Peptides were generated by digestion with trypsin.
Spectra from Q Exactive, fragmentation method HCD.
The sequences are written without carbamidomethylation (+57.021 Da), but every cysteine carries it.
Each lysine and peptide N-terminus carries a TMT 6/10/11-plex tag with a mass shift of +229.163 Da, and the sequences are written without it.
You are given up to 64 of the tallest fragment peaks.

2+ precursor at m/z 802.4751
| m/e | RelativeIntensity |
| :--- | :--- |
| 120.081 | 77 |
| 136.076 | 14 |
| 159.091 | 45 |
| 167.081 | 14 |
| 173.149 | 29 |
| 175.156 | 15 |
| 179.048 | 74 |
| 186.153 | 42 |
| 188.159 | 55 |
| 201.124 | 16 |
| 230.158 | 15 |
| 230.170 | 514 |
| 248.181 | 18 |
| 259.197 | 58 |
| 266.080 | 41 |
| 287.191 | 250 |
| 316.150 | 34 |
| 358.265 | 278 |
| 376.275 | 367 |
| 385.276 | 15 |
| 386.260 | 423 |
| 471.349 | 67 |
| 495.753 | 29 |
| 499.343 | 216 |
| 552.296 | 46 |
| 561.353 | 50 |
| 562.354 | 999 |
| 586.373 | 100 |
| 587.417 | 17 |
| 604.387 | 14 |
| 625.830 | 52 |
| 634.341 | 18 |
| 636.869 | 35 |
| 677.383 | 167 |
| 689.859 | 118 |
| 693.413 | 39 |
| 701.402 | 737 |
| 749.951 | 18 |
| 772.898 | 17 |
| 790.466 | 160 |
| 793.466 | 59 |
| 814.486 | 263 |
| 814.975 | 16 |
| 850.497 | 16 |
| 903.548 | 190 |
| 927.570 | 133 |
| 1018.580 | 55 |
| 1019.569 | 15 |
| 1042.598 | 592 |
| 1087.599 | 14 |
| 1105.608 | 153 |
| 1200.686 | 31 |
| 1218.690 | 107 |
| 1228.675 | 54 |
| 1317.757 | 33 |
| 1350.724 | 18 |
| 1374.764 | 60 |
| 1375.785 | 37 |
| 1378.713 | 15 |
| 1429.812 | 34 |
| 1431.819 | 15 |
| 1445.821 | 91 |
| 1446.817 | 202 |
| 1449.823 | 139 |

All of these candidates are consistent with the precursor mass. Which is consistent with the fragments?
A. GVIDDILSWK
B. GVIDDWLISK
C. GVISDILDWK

The answer is C, GVISDILDWK. How many b and y ions match? 10 for A, 8 for B and 18 for C.

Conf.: confident
Fragment assignments:
- y1, 376.275
- y2, 562.354
- y3, 677.383
- y4, 790.466
- y5, 903.548
- y6, 1018.580
- y7, 1105.608
- y8, 1218.690
- y9, 1317.757
- b1, 287.191
- b2, 386.260
- b3, 499.343
- b4, 586.373
- b5, 701.402
- b6, 814.486
- b7, 927.570
- b8, 1042.598
- b9, 1228.675
- y7-H2O, 1087.599
- y8-H2O, 1200.686
- a1, 259.197
- a2, 358.265
- a3, 471.349
- parent-H2O++, 793.466
- internal-IS, 201.124
- internal-ISD, 316.150
- immonium W, 159.091
- intact tag, 230.170